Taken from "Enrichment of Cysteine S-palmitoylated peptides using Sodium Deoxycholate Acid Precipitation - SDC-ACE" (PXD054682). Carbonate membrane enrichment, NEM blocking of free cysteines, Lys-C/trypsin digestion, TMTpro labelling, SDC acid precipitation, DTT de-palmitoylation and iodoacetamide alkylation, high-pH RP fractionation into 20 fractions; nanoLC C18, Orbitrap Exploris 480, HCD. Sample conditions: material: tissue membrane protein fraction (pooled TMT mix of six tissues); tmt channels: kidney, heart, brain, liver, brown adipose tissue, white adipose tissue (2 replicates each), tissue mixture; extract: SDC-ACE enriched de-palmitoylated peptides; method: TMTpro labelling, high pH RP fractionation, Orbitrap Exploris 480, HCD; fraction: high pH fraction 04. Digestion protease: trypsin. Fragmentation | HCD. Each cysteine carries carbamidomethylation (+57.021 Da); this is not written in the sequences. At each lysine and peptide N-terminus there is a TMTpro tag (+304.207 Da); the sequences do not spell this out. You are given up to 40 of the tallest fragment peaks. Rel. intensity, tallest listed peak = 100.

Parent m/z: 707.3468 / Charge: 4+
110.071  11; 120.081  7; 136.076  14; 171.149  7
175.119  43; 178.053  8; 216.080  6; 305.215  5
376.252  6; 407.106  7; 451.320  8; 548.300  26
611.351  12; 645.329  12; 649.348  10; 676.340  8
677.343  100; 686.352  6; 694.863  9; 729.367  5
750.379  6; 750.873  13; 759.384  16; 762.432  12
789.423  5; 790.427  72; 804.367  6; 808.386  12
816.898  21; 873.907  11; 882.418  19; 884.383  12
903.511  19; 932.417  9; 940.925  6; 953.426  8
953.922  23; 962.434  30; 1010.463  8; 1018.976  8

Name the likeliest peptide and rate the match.
AGDEIICMDEVYGGTNRYFRR
Certainty: very strong
Not ruled out: n/a

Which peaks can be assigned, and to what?
Imm-F = 120.081, Imm-Y = 136.076, y1 = 175.119, cleaved tag = 305.215, b1 = 376.252, int CMD = 407.106, b3 = 548.300, y10^2+ = 645.329, a4 = 649.348, b4 = 677.343, y11-17^2+ = 686.352, y11^2+ = 694.863, y12-18^2+ = 750.379, y12-17^2+ = 750.873, y12^2+ = 759.384, a5 = 762.432, b5 = 790.427, y13-17^2+ = 808.386, y13^2+ = 816.898, y14-17^2+ = 873.907, y14^2+ = 882.418, b6 = 903.511, y15-18^2+ = 953.426, y15-17^2+ = 953.922, y15^2+ = 962.434, y16-17^2+ = 1010.463, y16^2+ = 1018.976

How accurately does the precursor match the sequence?
m/z (calc) = 707.3460; error = +1.1 ppm.

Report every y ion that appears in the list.
y1, y10, y11, y12, y13, y14, y15 and y16.